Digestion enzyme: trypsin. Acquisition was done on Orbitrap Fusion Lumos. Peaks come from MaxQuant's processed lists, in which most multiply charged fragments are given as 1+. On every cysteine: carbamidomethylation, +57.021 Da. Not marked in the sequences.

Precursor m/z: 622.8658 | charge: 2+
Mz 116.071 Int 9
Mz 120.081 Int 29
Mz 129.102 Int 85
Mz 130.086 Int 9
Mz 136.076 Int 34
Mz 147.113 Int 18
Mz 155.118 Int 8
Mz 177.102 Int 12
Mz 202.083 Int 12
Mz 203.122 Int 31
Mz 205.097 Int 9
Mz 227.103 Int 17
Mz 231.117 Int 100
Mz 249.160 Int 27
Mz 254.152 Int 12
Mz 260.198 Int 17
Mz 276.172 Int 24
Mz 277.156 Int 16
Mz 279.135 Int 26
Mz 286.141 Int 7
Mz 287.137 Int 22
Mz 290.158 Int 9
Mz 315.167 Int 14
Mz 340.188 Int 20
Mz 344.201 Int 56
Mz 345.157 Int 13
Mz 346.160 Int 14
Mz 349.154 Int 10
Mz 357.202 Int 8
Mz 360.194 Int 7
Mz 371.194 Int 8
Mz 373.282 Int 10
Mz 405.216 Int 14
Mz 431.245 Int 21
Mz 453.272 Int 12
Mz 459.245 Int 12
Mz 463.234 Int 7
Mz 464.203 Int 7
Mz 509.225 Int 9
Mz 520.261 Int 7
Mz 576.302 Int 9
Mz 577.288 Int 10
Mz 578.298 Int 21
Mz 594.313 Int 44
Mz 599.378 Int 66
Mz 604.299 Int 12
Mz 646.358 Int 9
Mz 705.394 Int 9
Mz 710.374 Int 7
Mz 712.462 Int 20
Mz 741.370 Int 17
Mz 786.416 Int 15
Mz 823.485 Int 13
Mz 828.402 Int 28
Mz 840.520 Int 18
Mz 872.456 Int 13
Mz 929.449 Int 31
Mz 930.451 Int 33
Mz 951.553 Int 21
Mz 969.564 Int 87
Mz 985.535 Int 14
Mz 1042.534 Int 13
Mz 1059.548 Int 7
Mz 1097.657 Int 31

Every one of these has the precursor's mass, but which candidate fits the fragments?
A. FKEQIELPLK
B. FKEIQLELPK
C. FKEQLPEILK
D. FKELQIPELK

C fits best. A count of matched b and y ions gives 11 for A, 8 for B, 13 for C and 10 for D.

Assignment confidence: 0.99
Fragment ions: 147.113 y1 | 260.198 y2 | 373.282 y3 | 599.378 y5 | 712.462 y6 | 840.520 y7 | 969.564 y8 | 1097.657 y9 | 276.172 b2 | 405.216 b3 | 646.358 b5 | 872.456 b7 | 985.535 b8 | 129.102 y1-H2O | 130.086 y1-NH3 | 951.553 y8-H2O | 315.167 b5-NH3++ | 340.188 LPE internal | 371.194 EQL internal | 453.272 LPEI internal | 120.081 Imm-F